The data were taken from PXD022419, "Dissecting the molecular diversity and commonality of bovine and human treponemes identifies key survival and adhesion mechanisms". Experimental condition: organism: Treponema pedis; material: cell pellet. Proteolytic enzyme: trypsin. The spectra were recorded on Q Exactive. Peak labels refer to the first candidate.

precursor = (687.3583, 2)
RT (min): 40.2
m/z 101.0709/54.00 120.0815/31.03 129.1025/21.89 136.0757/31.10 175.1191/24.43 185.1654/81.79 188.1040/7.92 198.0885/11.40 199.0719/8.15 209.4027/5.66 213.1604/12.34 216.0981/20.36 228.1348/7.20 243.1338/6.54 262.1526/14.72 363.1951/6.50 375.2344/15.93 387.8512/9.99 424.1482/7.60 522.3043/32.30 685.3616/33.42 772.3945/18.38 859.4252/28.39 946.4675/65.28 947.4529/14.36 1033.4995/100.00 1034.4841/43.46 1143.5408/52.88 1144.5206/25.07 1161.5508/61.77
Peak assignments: 175.1191 = y1 +R; 262.1526 = y2 +S; 375.2344 = y3 +L; 522.3043 = y4 +F; 685.3616 = y5 +Y; 772.3945 = y6 +S; 859.4252 = y7 +S; 946.4675 = y8 +S; 1033.4995 = y9 +S; 1161.5508 = y10 +Q; 213.1604 = b2 +LV; 1143.5408 = y10-18; 1144.5206 = y10-17; 185.1654 = a2; 188.1040 = int. QS-28; 198.0885 = int. QS-18; 216.0981 = int. QS; 228.1348 = int. VQ; 101.0709 = Imm-Q; 120.0815 = Imm-F; 136.0757 = Imm-Y
Call: LVQSSSSYFLSR
Conf.: 99%
Elemental formula: C61H96N16O20; Calculated monoisotopic mass: 1372.6987 Da; Precursor error: +2.4 ppm; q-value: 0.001; Precursor neutral mass: 1372.702 Da; Order not fixed by the main ion series: L1-V2